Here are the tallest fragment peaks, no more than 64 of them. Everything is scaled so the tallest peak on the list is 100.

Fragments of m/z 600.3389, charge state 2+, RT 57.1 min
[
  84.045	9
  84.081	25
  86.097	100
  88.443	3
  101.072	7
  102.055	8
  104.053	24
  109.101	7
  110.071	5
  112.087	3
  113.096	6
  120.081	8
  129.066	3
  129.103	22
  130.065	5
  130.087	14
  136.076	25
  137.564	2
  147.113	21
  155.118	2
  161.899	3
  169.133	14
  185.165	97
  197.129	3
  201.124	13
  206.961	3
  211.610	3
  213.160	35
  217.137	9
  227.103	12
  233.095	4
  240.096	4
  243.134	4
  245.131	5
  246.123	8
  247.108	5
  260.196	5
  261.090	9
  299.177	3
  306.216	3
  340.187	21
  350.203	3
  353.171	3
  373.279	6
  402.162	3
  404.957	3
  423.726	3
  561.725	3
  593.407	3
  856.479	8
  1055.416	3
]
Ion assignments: 147.113 (y1), 260.196 (y2), 373.279 (y3), 856.479 (y7), 213.160 (b2), 129.103 (y1-18), 130.087 (y1-17), 185.165 (a2), 217.137 (int(LM-28)), 227.103 (int(PE)), 233.095 (int(ME-28)), 243.134 (int(EL)), 245.131 (int(LM)), 261.090 (int(ME)), 340.187 (int(PEL)), 84.045 (Imm-E-18), 84.081 (Imm-K-17), 86.097 (Imm-L/I), 101.072 (Imm-Q), 102.055 (Imm-E), 104.053 (Imm-M)
Peptide candidates:
* VLMEQPELIK - 99%
Modified residues: none; Monoisotopic mass: 1198.6631 Da; Precursor error: +0.1 ppm; Share of listed intensity explained: 74%; Bonds covered: 5 of 9; Protein: S-methylmethionine:homocysteine methyltransferase (BG04_3143, A0A0B6ANZ5); Species: Priestia megaterium; Precursor neutral mass: 1198.663 Da

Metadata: Species: Priestia megaterium NBRC 15308 = ATCC 14581. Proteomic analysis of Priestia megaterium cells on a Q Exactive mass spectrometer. Sample conditions: strain: NBRC 15308 (ATCC 14581). Digestion enzyme: trypsin. Acquisition instrument: Q Exactive.